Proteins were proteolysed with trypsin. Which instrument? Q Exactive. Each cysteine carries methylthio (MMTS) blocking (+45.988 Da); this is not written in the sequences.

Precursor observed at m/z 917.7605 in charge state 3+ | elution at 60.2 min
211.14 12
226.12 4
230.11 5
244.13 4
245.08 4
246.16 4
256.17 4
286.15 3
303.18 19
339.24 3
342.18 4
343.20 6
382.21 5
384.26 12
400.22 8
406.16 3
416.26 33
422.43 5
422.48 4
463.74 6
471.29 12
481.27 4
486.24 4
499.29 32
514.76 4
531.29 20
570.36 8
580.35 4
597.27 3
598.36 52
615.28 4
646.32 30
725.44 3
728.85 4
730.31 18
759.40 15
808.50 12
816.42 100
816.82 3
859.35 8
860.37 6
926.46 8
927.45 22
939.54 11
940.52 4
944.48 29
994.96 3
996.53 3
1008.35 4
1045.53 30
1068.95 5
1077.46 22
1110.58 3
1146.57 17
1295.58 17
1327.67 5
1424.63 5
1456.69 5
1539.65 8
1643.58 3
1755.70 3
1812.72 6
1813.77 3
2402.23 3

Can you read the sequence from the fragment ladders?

For precursor m/z 917.7605 and charge 3+: neutral mass 2750.260 Da.

In the y series, reading runs from the C-terminus and begins at water plus a proton (19.018):
y2 246.16: +227.14 = a gap consistent with A + R, or L/I + N, or Q + V
y3 303.18: +57.02 = G
y4 416.26: +113.08 = L/I
y5 531.29: +115.03 = D
y6 646.32: +115.03 = D
y7 759.40: +113.08 = L/I
y8 816.42: +57.02 = G
y9 944.48: +128.06 = Q
y10 1045.53: +101.05 = T
y11 1146.57: +101.04 = T
y12 1295.58: +149.01 = C(+45.99)
y13 1424.63: +129.05 = E
y14 1539.65: +115.02 = D
Last y ion to MH+: 1211.62 = an unread stretch

b ions: N-terminus first, starting mass one proton (1.007):
b? 343.20: +342.19 = a gap consistent with R + W
b? 400.22: +57.02 = G
b? 499.29: +99.07 = V
b? 598.36: +99.07 = V
b? 808.50: +210.14 = a gap consistent with L/I + P
b? 939.54: +131.04 = M
b? 1327.67: +388.13 = an unread stretch
b? 1456.69: +129.02 = E

Across the two ladders, b 939.54 to the complement of y 1539.65: 273.08 = an unread stretch

The steps fix (342.19 Da)GVV(210.14 Da)M(273.08 Da)DECTTQGLDDLG(227.14 Da), where a mass stands for residues that they leave open. Any L could be I.

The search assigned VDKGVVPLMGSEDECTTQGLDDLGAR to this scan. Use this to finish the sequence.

VDK accounts for the 342.19 gap (calc. 342.190).
PL accounts for the 210.14 gap (calc. 210.137).
GSE accounts for the 273.08 gap (calc. 273.096).
AR accounts for the 227.14 gap (calc. 227.138).
The peptide's calculated mass is 2750.256 Da.

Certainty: 99%
Peak identities: 246.16 y2; 303.18 y3; 416.26 y4; 531.29 y5; 646.32 y6; 759.40 y7; 816.42 y8; 944.48 y9; 1045.53 y10; 1146.57 y11; 1295.58 y12; 1424.63 y13; 1539.65 y14; 1755.70 y16; 1812.72 y17; 1077.46 y20++; 343.20 b3; 400.22 b4; 499.29 b5; 598.36 b6; 808.50 b8; 939.54 b9; 1327.67 b13; 1456.69 b14; 728.85 b14++; 286.15 y3-NH3; 926.46 y9-H2O; 927.45 y9-NH3; 463.74 y9-H2O++; 514.76 y10-NH3++; 1068.95 y20-NH3++; 382.21 b4-H2O; 481.27 b5-H2O; 580.35 b6-H2O; 471.29 a5; 570.36 a6; 211.14 PL internal; 230.11 TQ internal; 244.13 DK internal; 245.08 ED internal; 256.17 GVV internal; 342.18 PLM internal; 384.26 KGVV internal; 486.24 PLMGS internal; 615.28 PLMGSE internal